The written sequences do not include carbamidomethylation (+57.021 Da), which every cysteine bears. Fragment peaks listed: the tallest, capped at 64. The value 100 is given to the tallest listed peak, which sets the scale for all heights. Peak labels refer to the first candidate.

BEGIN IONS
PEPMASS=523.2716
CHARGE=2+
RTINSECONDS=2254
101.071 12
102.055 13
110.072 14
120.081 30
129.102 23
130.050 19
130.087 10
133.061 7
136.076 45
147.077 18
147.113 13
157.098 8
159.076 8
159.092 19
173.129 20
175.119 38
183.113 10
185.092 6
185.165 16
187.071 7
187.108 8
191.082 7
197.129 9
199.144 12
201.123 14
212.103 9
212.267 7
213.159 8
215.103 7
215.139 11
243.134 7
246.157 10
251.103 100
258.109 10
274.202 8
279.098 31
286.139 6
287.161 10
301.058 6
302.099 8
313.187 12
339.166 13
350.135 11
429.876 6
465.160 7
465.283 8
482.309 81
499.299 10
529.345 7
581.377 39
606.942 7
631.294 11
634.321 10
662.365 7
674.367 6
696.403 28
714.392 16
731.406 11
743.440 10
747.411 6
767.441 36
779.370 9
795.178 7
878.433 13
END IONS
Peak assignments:
175.119 → y1 +R
482.309 → y4 +PPL
581.377 → y5 +V
696.403 → y6 +D
767.441 → y7 +A
279.098 → b2 +DY
350.135 → b3 +A
465.160 → b4 +D
465.283 → y4-NH3
251.103 → a2
159.076 → internal AD-CO
187.071 → internal AD
187.108 → internal DV-CO
197.129 → internal VP
215.103 → internal DV
286.139 → internal ADV
136.076 → Imm-Y
Peptide candidates:
#1 DYADVPPLR, 99%
Mods: none | Matched intensity: 47% | Cleavages seen: 5 of 8 | Order taken from the database: D1-Y2, P6-L8

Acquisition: Species listed for the study: Homo sapiens and Mycobacterium tuberculosis H37Rv. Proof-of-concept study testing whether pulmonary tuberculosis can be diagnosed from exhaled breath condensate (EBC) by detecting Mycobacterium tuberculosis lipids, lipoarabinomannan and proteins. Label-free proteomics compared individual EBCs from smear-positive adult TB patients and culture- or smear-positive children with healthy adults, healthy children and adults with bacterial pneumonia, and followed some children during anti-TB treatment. The peptides result from digestion with trypsin. Source instrument: Q Exactive HF-X.